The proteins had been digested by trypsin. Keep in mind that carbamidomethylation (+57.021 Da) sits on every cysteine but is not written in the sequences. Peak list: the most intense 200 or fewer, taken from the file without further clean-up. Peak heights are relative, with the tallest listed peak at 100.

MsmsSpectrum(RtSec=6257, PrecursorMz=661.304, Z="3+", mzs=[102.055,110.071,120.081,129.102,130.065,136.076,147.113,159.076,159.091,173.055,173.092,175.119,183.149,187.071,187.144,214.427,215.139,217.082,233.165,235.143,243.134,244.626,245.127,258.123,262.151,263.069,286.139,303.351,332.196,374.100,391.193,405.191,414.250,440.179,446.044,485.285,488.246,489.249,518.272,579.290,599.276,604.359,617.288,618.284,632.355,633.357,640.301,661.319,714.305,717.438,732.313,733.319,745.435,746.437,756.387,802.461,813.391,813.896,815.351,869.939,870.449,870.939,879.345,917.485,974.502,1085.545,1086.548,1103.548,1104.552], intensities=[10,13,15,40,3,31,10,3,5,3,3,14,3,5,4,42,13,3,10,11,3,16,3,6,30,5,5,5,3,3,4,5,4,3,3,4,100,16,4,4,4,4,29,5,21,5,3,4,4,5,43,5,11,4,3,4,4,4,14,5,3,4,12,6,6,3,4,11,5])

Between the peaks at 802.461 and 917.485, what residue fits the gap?
Here the gap is 115.024, a match for aspartate (D) with its residue mass of 115.027.

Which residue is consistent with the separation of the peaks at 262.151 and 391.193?
Gap of 129.042 observed, consistent with residue mass 129.043 for glutamate (E).

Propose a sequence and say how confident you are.
KVWAFLGDGEM(ox)DEPESR
ID confidence: 99%

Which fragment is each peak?
102.055 (immonium E), 120.081 (immonium F), 159.076 (int. GE-CO), 159.091 (immonium W), 173.055 (int. GD), 175.119 (y1), 187.071 (int. GE), 217.082 (int. ES), 244.626 (y4²⁺), 245.127 (y4²⁺ M+1), 258.123 (int. WA), 262.151 (y2), 263.069 (int. M(ox)D), 286.139 (int. LGD), 332.196 (int. AFL), 391.193 (y3), 405.191 (int. WAF), 414.250 (b3), 440.179 (y7²⁺), 485.285 (b4), 488.246 (y4), 489.249 (y4 M+1), 518.272 (int. WAFL), 599.276 (y5-H2O), 604.359 (a5), 617.288 (y5), 632.355 (b5), 633.357 (b5 M+1), 714.305 (y6-H2O), 717.438 (a6), 732.313 (y6), 733.319 (y6 M+1), 745.435 (b6), 746.437 (b6 M+1), 802.461 (b7), 815.351 (y7-CH4SO), 879.345 (y7), 917.485 (b8), 974.502 (b9), 1085.545 (b10-H2O), 1086.548 (b10-H2O M+1), 1103.548 (b10), 1104.552 (b10 M+1)

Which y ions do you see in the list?
y1, y2, y3, y4, y5, y6 and y7.

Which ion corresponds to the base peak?
m/z 488.246 is due to y4, that is, the last 4 residues (PESR), charge 1+.